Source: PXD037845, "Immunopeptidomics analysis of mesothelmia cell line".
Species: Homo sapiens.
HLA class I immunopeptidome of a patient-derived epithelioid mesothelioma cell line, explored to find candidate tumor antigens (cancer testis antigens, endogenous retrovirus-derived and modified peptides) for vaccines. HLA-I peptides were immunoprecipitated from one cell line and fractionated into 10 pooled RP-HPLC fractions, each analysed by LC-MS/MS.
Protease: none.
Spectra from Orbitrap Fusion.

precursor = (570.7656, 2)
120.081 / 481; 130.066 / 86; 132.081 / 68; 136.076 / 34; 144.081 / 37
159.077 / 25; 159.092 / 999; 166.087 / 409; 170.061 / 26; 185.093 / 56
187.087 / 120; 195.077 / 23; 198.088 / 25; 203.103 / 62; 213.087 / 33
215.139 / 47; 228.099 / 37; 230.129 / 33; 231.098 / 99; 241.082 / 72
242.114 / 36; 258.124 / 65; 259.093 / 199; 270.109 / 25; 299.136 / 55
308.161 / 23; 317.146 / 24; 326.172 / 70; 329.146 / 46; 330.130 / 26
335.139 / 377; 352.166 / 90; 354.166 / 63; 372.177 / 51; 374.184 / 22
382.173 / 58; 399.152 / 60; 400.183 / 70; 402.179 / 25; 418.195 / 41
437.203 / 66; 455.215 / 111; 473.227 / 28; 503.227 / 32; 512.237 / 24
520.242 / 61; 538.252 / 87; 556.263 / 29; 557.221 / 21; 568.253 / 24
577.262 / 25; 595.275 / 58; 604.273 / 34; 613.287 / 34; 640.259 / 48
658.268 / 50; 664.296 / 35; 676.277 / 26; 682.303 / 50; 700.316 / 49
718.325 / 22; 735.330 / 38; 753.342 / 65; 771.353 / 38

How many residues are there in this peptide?
The peptide is 10 residues long.

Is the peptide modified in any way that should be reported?
No modifications to list.

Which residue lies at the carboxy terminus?
Phenylalanine (F).

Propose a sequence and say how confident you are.
EEITTGSAWF
Confidence: 99%

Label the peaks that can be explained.
F immonium = 120.081 | TG internal = 159.077 | W immonium = 159.092 | y1 = 166.087 | TT-H2O internal = 185.093 | TT internal = 203.103 | IT internal = 215.139 | AW-CO internal = 230.129 | a2 = 231.098 | b2-H2O = 241.082 | AW internal = 258.124 | b2 = 259.093 | TGSA internal = 317.146 | y2 = 352.166 | b3-H2O = 354.166 | b3 = 372.177 | GSAW internal = 402.179 | b4-H2O = 455.215 | b4 = 473.227 | b5-H2O = 556.263 | b6-H2O = 613.287 | b7-H2O = 700.316 | b7 = 718.325 | b8-H2O = 771.353